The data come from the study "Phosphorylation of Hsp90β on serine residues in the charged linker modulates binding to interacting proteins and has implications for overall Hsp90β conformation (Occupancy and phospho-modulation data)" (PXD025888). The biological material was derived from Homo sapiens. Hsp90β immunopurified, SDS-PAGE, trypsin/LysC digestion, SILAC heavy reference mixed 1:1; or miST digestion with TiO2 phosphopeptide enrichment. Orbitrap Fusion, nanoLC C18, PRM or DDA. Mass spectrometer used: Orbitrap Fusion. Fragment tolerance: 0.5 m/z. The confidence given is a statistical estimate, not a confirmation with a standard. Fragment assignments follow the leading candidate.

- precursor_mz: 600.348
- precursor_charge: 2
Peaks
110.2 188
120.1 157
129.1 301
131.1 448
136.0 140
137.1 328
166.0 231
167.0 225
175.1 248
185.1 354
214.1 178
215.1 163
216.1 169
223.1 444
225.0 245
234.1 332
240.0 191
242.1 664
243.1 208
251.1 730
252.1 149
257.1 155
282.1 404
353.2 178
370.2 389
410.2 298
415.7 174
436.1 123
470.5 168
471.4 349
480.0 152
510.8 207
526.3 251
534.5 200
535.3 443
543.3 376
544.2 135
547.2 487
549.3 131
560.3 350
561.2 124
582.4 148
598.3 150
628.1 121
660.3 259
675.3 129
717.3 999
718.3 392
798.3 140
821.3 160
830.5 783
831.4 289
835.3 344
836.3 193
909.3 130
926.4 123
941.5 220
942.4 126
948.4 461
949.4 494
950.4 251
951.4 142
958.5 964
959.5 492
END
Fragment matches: 185.1 y1 | 282.1 y2 | 410.2 y3 | 547.2 y4 | 660.3 y5 | 717.3 y6 | 830.5 y7 | 415.7 y7^2 | 958.5 y8 | 480.0 y8^2 | 242.1 b2 | 370.2 b3 | 941.5 y8-NH3 | 225.0 b2-NH3 | 214.1 a2 | 718.3 y6+i | 831.4 y7+i | 942.4 y8-NH3+i | 959.5 y8+i
Suggested sequence: LQQLGLHQPR(+10) (almost certain)
PTMs: a heavy SILAC label on R10
Theoretical neutral mass: 1198.6810 Da
Explained intensity: 42%
Protein match: ATP-dependent RNA helicase DDX51 (DDX51, Q8N8A6)
Position in protein: 441-450
Precursor neutral mass: 1198.681 Da
Order not shown by the fragments: L1-Q2